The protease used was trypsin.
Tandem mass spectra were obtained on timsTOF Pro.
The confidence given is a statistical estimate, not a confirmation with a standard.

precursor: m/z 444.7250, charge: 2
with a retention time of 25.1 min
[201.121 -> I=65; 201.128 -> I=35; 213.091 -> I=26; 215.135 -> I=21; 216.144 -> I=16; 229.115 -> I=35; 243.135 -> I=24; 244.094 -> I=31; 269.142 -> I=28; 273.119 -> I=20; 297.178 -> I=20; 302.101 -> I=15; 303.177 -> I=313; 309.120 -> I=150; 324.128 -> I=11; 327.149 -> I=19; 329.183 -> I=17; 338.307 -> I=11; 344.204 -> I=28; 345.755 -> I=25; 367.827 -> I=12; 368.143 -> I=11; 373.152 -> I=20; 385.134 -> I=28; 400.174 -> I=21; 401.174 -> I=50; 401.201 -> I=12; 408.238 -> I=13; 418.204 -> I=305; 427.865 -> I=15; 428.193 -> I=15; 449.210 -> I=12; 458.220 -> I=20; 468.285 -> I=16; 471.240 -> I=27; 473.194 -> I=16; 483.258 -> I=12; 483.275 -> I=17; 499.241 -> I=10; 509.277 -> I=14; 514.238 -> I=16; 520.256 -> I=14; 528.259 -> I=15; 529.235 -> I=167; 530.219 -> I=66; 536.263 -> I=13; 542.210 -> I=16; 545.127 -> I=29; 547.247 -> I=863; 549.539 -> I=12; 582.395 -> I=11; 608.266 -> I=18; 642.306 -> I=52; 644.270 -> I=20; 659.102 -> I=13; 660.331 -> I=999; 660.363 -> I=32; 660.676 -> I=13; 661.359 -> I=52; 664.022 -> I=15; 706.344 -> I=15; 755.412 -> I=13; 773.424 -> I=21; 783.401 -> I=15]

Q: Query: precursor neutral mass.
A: With 1.00728 as the proton mass, (m/z − 1.00728) × 2 = 887.435 Da.

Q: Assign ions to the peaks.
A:
- y3 +GAR, 303.177
- y4 +D, 418.204
- y5 +E, 547.247
- y6 +L, 660.331
- b2 +DL, 229.115
- b4 +LE, 471.240
- y4-NH3, 401.174
- y5-H2O, 529.235
- y5-NH3, 530.219
- a2, 201.121
- int LE, 243.135
- int DGA, 244.094

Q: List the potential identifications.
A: DLLEDGAR
Certainty: near certain
Not ruled out: nothing close